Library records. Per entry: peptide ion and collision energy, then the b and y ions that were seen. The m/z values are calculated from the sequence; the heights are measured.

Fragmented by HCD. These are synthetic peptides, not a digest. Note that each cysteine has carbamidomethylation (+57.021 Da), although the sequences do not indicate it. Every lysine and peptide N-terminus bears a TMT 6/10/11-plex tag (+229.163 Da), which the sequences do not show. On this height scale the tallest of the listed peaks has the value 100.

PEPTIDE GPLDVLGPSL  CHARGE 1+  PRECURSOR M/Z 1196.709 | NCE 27
- m/z: 287.192 | rel: 5 | id: b1
- m/z: 316.187 | rel: 2 | id: y3
- m/z: 373.208 | rel: 2 | id: y4
- m/z: 384.244 | rel: 1 | id: b2
- m/z: 486.292 | rel: 2 | id: y5
- m/z: 497.328 | rel: 12 | id: b3
- m/z: 612.355 | rel: 96 | id: b4
- m/z: 711.424 | rel: 66 | id: b5
- m/z: 824.508 | rel: 100 | id: b6
- m/z: 881.529 | rel: 67 | id: b7
- m/z: 910.524 | rel: 7 | id: y9
- m/z: 1065.614 | rel: 11 | id: b9

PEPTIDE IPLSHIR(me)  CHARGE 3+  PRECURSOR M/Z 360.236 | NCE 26
- m/z: 189.135 | rel: 9 | id: y1
- m/z: 220.142 | rel: 21 | id: y3^2
- m/z: 263.658 | rel: 12 | id: y4^2
- m/z: 302.219 | rel: 23 | id: y2
- m/z: 343.254 | rel: 100 | id: b1
- m/z: 368.727 | rel: 6 | id: y6^2
- m/z: 389.245 | rel: 1 | id: b5^2
- m/z: 439.278 | rel: 25 | id: y3
- m/z: 526.310 | rel: 41 | id: y4
- m/z: 553.391 | rel: 17 | id: b3
- m/z: 639.394 | rel: 4 | id: y5
- m/z: 640.423 | rel: 10 | id: b4
- m/z: 736.446 | rel: 1 | id: y6

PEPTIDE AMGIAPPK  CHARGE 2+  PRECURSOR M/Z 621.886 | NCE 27
- m/z: 301.207 | rel: 22 | id: b1
- m/z: 376.276 | rel: 11 | id: y1
- m/z: 432.248 | rel: 19 | id: b2
- m/z: 473.328 | rel: 9 | id: y2
- m/z: 489.269 | rel: 12 | id: b3
- m/z: 570.381 | rel: 100 | id: y3
- m/z: 602.353 | rel: 45 | id: b4
- m/z: 641.418 | rel: 55 | id: y4
- m/z: 673.390 | rel: 90 | id: b5
- m/z: 754.502 | rel: 10 | id: y5
- m/z: 811.524 | rel: 14 | id: y6
- m/z: 942.564 | rel: 17 | id: y7

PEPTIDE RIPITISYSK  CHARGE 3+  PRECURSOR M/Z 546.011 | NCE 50
- m/z: 193.639 | rel: 71 | id: b1^2
- m/z: 250.181 | rel: 8 | id: b2^2
- m/z: 298.708 | rel: 35 | id: b3^2
- m/z: 355.250 | rel: 15 | id: b4^2
- m/z: 376.276 | rel: 51 | id: y1
- m/z: 386.271 | rel: 83 | id: b1
- m/z: 405.774 | rel: 22 | id: b5^2
- m/z: 462.316 | rel: 7 | id: b6^2
- m/z: 463.308 | rel: 100 | id: y2
- m/z: 499.355 | rel: 12 | id: b2
- m/z: 505.832 | rel: 3 | id: b7^2
- m/z: 596.408 | rel: 9 | id: b3
- m/z: 626.371 | rel: 25 | id: y3
- m/z: 709.492 | rel: 10 | id: b4
- m/z: 713.403 | rel: 45 | id: y4
- m/z: 810.540 | rel: 11 | id: b5
- m/z: 826.487 | rel: 5 | id: y5
- m/z: 923.624 | rel: 2 | id: b6
- m/z: 927.535 | rel: 4 | id: y6
- m/z: 1010.656 | rel: 2 | id: b7
- m/z: 1040.619 | rel: 1 | id: y7

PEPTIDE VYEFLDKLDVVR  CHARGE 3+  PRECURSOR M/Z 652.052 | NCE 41
- m/z: 175.119 | rel: 95 | id: y1
- m/z: 274.187 | rel: 9 | id: y2
- m/z: 329.239 | rel: 51 | id: b1
- m/z: 373.256 | rel: 100 | id: y3
- m/z: 479.816 | rel: 52 | id: y6^2
- m/z: 488.283 | rel: 11 | id: y4
- m/z: 492.302 | rel: 26 | id: b2
- m/z: 537.329 | rel: 4 | id: y7^2
- m/z: 593.871 | rel: 3 | id: y8^2
- m/z: 601.367 | rel: 8 | id: y5
- m/z: 621.345 | rel: 54 | id: b3
- m/z: 667.406 | rel: 12 | id: y9^2
- m/z: 677.395 | rel: 19 | id: b7^2
- m/z: 731.927 | rel: 6 | id: y10^2
- m/z: 733.937 | rel: 5 | id: b8^2
- m/z: 768.413 | rel: 32 | id: b4
- m/z: 791.450 | rel: 82 | id: b9^2
- m/z: 813.459 | rel: 24 | id: y11^2
- m/z: 840.984 | rel: 7 | id: b10^2
- m/z: 881.497 | rel: 10 | id: b5
- m/z: 890.518 | rel: 10 | id: b11^2
- m/z: 958.625 | rel: 8 | id: y6
- m/z: 996.524 | rel: 29 | id: b6
- m/z: 1073.652 | rel: 7 | id: y7
- m/z: 1186.736 | rel: 4 | id: y8
- m/z: 1333.804 | rel: 4 | id: y9
- m/z: 1462.847 | rel: 3 | id: y10
- m/z: 1625.910 | rel: 5 | id: y11

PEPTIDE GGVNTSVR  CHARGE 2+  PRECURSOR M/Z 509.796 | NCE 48
- m/z: 175.119 | rel: 100 | id: y1
- m/z: 274.187 | rel: 11 | id: y2
- m/z: 287.192 | rel: 15 | id: b1
- m/z: 344.213 | rel: 26 | id: b2
- m/z: 361.219 | rel: 7 | id: y3
- m/z: 443.282 | rel: 47 | id: b3
- m/z: 557.324 | rel: 50 | id: b4
- m/z: 576.310 | rel: 9 | id: y5
- m/z: 658.372 | rel: 17 | id: b5
- m/z: 745.404 | rel: 11 | id: b6

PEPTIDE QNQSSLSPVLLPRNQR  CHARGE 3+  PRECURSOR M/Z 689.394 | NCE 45
- m/z: 175.119 | rel: 100 | id: y1
- m/z: 303.178 | rel: 10 | id: y2
- m/z: 335.691 | rel: 14 | id: y5^2
- m/z: 358.229 | rel: 64 | id: b1
- m/z: 417.220 | rel: 16 | id: y3
- m/z: 448.775 | rel: 6 | id: y7^2
- m/z: 472.272 | rel: 52 | id: b2
- m/z: 546.835 | rel: 14 | id: y9^2
- m/z: 590.352 | rel: 9 | id: y10^2
- m/z: 600.330 | rel: 53 | id: b3
- m/z: 670.374 | rel: 20 | id: y5
- m/z: 687.362 | rel: 60 | id: b4
- m/z: 774.394 | rel: 85 | id: b5
- m/z: 783.458 | rel: 5 | id: y6
- m/z: 854.976 | rel: 6 | id: y15^2
- m/z: 887.478 | rel: 28 | id: b6
- m/z: 896.542 | rel: 8 | id: y7
- m/z: 946.531 | rel: 13 | id: b15^2
- m/z: 974.510 | rel: 39 | id: b7
- m/z: 1092.664 | rel: 15 | id: y9
- m/z: 1179.696 | rel: 6 | id: y10

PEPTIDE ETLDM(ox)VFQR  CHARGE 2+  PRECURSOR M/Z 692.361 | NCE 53
- m/z: 175.119 | rel: 100 | id: y1
- m/z: 303.178 | rel: 14 | id: y2
- m/z: 359.213 | rel: 82 | id: b1
- m/z: 450.246 | rel: 7 | id: y3
- m/z: 460.260 | rel: 52 | id: b2
- m/z: 549.314 | rel: 6 | id: y4
- m/z: 573.345 | rel: 15 | id: b3
- m/z: 688.371 | rel: 83 | id: b4